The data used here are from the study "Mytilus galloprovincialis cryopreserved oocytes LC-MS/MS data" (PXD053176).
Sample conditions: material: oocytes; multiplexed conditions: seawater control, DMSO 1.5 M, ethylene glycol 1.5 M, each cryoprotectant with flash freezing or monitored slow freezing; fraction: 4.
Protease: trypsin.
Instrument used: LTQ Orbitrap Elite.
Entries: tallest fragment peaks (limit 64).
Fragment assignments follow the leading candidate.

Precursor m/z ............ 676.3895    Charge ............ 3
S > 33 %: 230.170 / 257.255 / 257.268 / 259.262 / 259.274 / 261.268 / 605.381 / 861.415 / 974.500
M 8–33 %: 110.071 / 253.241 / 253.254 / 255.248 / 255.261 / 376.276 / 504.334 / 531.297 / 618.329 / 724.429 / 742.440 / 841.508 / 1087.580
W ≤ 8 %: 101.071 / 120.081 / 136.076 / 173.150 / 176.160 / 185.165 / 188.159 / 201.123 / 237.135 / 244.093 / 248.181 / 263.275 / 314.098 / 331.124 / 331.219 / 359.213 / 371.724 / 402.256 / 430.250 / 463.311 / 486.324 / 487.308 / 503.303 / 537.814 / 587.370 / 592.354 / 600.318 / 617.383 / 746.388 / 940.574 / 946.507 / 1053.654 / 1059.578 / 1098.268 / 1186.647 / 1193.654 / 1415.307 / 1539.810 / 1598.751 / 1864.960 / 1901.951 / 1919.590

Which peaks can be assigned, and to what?
- 376.276: y1 +K[TMT6plex]
- 504.334: y2 +Q
- 605.381: y3 +T
- 742.440: y4 +H
- 371.724: y4++
- 841.508: y5 +V
- 940.574: y6 +V
- 1053.654: y7 +L
- 359.213: b1 +[TMT6plex]-E
- 430.250: b2 +A
- 531.297: b3 +T
- 618.329: b4 +S
- 746.388: b5 +Q
- 861.415: b6 +D
- 974.500: b7 +L
- 1087.580: b8 +L
- 1186.647: b9 +V
- 486.324: y2-H2O
- 487.308: y2-NH3
- 587.370: y3-H2O
- 724.429: y4-H2O
- 600.318: b4-H2O
- 331.219: a1
- 402.256: a2
- 503.303: a3
- 946.507: a7
- 237.135: int VH
- 244.093: int QD
- 331.124: int SQD
- 101.071: immonium Q
- 110.071: immonium H
- 230.170: whole tag

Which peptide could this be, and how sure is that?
{"[TMT6plex]-EATSQDLLVVHTQK[TMT6plex]": 0.99}

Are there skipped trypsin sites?
No site was missed.